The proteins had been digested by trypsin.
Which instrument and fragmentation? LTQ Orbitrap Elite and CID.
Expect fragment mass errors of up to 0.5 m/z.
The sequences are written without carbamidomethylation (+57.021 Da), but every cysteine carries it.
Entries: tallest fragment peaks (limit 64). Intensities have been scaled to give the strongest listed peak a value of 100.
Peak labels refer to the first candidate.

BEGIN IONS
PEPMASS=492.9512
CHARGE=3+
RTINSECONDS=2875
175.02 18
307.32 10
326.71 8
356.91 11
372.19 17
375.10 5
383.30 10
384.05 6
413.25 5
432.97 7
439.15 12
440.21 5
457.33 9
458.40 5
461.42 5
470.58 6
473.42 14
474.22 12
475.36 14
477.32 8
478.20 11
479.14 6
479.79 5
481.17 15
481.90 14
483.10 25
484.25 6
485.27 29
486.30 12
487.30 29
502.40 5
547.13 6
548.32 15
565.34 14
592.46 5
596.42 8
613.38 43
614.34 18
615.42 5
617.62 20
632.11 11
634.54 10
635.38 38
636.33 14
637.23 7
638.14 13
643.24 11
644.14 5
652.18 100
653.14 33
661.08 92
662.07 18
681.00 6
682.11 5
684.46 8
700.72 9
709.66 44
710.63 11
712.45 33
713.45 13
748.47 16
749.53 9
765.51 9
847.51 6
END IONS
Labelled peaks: y1 +R 175.02, y3 +FR 478.20, y4 +S 565.34, y5++ +S 326.71, y6 +L 765.51, y6++ 383.30, y7++ +V 432.97, y11++ 617.62, y12++ +S 661.08, b4 372.19, b5 +I 485.27, b6 +Q 613.38, b6++ 307.32, b7 +V 712.45, b7++ 356.91, b8++ +L 413.25, y4-NH3 548.32, y7-NH3 847.51, b12++ or y5 652.18, b5 13C 486.30, b6 13C 614.34, b7 13C 713.45
Putative peptide: RSGAIQVLSSFRR
Conf.: high, 99%
PTMs: none; Chemical formula: C63H109N23O18; Theoretical neutral mass: 1475.8321 Da; Precursor error: -0.2 ppm; Intensity explained: 50%; Backbone bonds with an ion: 10 of 12; From protein: Methylcytosine dioxygenase TET2 (TET2, Q6N021); Protein's organism: Homo sapiens; Order taken from the database: G3-A4, F11-R12